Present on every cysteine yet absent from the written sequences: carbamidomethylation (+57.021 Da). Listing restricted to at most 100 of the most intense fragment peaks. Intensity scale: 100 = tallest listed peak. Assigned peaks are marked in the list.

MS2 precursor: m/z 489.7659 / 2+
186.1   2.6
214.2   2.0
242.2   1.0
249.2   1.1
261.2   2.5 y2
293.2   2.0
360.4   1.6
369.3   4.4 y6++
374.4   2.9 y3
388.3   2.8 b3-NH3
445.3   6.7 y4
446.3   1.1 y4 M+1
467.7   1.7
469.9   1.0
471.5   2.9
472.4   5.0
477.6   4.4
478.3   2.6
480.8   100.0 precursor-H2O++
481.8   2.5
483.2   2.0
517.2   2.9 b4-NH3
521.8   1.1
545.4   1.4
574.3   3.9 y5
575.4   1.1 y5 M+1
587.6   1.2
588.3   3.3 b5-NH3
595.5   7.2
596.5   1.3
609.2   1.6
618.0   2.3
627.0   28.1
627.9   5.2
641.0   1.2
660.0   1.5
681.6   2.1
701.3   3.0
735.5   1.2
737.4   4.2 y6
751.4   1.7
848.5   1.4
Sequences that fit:
  QLYEALNK 0.99
Chemical formula: C44H71N11O14; Calculated monoisotopic mass: 977.5182 Da; Precursor error: -1.0 ppm; Bond coverage: 5 of 7; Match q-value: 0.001; Precursor neutral mass: 977.517 Da

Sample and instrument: Organism(s): Magallana gigas. Sample details: material: gill mitochondria; extract: phosphoprotein-enriched mitochondrial proteins. Protein cleavage by trypsin. Fragment m/z values are accurate only to about 0.5.